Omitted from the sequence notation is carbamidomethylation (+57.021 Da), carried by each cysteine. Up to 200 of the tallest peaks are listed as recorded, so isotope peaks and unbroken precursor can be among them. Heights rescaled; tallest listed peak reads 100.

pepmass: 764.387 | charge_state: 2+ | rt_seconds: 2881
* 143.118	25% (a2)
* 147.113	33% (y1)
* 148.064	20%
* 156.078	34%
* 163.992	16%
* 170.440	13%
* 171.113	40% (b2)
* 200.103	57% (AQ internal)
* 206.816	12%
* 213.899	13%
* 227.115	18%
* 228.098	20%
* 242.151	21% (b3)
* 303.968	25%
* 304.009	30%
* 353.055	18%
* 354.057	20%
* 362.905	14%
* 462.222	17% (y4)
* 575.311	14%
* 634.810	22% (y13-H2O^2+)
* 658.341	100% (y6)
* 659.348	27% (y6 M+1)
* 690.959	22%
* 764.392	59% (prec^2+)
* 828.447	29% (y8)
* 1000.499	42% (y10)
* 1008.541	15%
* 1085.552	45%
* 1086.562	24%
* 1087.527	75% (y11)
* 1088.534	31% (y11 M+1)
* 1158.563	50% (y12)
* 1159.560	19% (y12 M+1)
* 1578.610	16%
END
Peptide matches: {"GLAQASGDGLPVDEAK": "99%"}
Modifications: none
Elemental formula: C64H106N18O25
Calculated monoisotopic mass: 1526.7577 Da
Explained intensity: 62%
Bonds covered: 9 of 15
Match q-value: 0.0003
Taxon: Danio rerio
Observed mass: 1526.759 Da

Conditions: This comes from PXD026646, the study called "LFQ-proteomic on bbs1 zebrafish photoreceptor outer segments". Derived from Danio rerio. Sample conditions: material: photoreceptor outer segments (retina); genotype: bbs1 knockout; time: adult, 5 months; extract: sucrose gradient enriched outer segments. Proteolysis was carried out with trypsin. Mass spectrometer: Q Exactive HF. Fragmentation method: HCD.